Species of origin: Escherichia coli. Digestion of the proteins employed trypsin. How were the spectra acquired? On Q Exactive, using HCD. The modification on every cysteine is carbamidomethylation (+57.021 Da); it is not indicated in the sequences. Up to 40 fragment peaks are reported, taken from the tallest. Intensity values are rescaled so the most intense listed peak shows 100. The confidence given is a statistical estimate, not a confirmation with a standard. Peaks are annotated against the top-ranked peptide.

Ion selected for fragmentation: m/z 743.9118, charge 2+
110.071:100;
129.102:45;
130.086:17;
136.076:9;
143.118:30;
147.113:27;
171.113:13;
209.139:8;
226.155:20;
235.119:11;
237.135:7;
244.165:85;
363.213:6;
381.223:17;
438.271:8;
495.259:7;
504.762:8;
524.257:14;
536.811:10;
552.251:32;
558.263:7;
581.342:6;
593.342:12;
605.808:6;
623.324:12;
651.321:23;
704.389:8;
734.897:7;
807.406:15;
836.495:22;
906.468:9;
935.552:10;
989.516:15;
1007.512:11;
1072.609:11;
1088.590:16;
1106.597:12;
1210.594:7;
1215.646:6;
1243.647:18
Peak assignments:
110.071 H immonium
129.102 y1-H2O+
130.086 y1-NH3+
147.113 y1+
209.139 internal HV-CO
226.155 y2-H2O+
235.119 internal HP
237.135 internal HV
244.165 y2+
363.213 y3-H2O+
381.223 y3+
495.259 b11-H2O++
524.257 a6+
536.811 y10++
552.251 b6+
581.342 y5+
623.324 a7+
651.321 b7+
734.897 parent-H2O++
807.406 b9+
836.495 y8+
906.468 b10+
935.552 y9+
989.516 b11-H2O+
1007.512 b11+
1072.609 y10+
1088.590 b12-H2O+
1106.597 b12+
1215.646 a13+
1243.647 b13+
Ranked matches:
1) ASQGAHVGVVTVHPK [0.99]
Modifications: none; Chemical formula: C65H107N21O19; Error: +2.6 ppm; Explained intensity: 85%; Protein match: Uncharacterized protein YidR (yidR, P31455); Residues: 69-83; Neutral mass: 1485.809 Da; Order not fixed by the main ion series: A1-A5, G8-V9